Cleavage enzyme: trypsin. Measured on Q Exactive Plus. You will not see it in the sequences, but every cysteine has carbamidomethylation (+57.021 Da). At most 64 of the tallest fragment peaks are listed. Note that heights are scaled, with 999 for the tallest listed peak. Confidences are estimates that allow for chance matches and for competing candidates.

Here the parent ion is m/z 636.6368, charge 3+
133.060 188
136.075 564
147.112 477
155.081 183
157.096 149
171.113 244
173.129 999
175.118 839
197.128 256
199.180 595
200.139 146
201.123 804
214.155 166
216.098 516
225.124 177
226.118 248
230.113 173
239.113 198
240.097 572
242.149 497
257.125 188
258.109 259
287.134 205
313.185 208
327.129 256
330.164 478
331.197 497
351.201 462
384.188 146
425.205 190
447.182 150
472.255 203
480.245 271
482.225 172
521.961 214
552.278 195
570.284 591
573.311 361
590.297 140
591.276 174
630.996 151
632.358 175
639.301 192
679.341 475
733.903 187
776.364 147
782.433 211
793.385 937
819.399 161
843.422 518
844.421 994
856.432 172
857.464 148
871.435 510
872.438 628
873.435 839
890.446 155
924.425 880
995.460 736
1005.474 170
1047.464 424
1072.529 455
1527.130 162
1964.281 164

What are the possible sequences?
QLAEGASQQAMNAQEGFK
P(correct): 99%
Not ruled out: none found

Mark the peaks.
y1 = 147.112 | y3 = 351.201 | y4 = 480.245 | y6 = 679.341 | y7 = 793.385 | y8 = 924.425 | y9 = 995.460 | b2 = 242.149 | b3 = 313.185 | b6 = 570.284 | y5-18 = 590.297 | y5-17 = 591.276 | y7-17 = 776.364 | b2-17 = 225.124 | b4-17 = 425.205 | b5-17 = 482.225 | b6-18 = 552.278 | b7-18 = 639.301 | a2 = 214.155 | GAS internal = 216.098 | AEG-18 internal = 240.097 | AEG internal = 258.109 | ASQ internal = 287.134

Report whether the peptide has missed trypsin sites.
Zero.

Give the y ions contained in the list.
y1, y3, y4, y6, y7, y8 and y9.

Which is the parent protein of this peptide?
Laminin subunit beta-3 (Lamb3, Q61087), residues 1058 to 1075.

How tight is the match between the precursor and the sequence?
Theory gives m/z 636.6354; the error is then +2.2 ppm.